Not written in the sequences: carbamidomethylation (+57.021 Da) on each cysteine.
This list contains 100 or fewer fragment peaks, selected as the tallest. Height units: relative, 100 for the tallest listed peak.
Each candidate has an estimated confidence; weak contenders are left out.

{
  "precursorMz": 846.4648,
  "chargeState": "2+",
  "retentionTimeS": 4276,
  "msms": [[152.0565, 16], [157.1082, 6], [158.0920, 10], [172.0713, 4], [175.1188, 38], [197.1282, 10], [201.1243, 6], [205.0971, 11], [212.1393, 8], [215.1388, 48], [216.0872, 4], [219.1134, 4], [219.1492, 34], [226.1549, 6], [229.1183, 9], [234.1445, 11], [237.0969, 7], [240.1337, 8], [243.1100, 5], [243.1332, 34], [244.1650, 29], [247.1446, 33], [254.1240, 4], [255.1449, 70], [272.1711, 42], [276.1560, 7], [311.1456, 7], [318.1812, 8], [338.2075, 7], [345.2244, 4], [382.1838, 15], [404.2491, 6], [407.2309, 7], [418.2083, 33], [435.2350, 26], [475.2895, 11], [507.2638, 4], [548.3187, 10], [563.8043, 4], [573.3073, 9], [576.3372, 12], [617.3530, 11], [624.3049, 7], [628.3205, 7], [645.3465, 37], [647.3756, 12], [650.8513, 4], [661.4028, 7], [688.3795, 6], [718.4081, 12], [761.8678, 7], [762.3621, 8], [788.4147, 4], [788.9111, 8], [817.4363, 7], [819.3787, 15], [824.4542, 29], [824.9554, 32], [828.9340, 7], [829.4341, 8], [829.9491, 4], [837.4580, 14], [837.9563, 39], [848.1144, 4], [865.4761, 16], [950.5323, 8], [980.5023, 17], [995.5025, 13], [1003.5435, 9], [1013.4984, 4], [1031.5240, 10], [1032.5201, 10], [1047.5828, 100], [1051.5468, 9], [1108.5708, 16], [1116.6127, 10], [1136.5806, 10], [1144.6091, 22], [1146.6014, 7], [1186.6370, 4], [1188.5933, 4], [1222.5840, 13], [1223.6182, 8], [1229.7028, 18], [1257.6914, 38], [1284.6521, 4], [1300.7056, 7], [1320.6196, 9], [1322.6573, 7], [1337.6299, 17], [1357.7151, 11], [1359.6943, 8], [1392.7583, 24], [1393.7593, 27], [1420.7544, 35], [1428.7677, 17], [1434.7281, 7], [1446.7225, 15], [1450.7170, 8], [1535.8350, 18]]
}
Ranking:
  VFAGNRPSTTLIYPR - confident
Molecular formula: C77H122N22O21 | Monoisotopic mass: 1690.9155 Da | Precursor mass error: -0.3 ppm | Cleavages seen: 10 of 14 | Protein match: Glucose-6-phosphate isomerase (pgi, Q5LRS9) | Protein positions: 448-462 | Neutral mass: 1690.915 Da
Fragment annotation:
175.1188,y1
272.1711,y2
435.2350,y3
548.3187,y4
661.4028,y5
950.5323,y8
1047.5828,y9
247.1446,b2
318.1812,b3
645.3465,b6
829.4341,b8
1031.5240,b10
1144.6091,b11
1257.6914,b12
1420.7544,b13
157.1082,y1-H2O
158.0920,y1-NH3
255.1449,y2-NH3
418.2083,y3-NH3
1300.7056,y11-NH3
650.8513,y11-NH3²⁺
1357.7151,y12-NH3
1428.7677,y13-NH3
788.4147,y14-NH3²⁺
628.3205,b6-NH3
507.2638,b10-H2O²⁺
563.8043,b11-H2O²⁺
219.1492,a2
617.3530,a6
1116.6127,a11
1229.7028,a12
1392.7583,a13
837.4580,parent-H2O²⁺
837.9563,parent-NH3²⁺
172.0713,int(GN)
197.1282,int(TL-H2O)
215.1388,int(TL)
219.1134,int(FA)
243.1100,int(AGN)
1032.5201,b10 M+1
1393.7593,a13 M+1

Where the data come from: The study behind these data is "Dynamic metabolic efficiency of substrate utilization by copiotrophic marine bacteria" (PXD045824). Species in the dataset: Alteromonas macleodii and Ruegeria pomeroyi DSS-3. Sample details: strain: DSS-3; material: cells; medium: glucose + acetate. Protease: trypsin. Mass spectrometer: Orbitrap Fusion.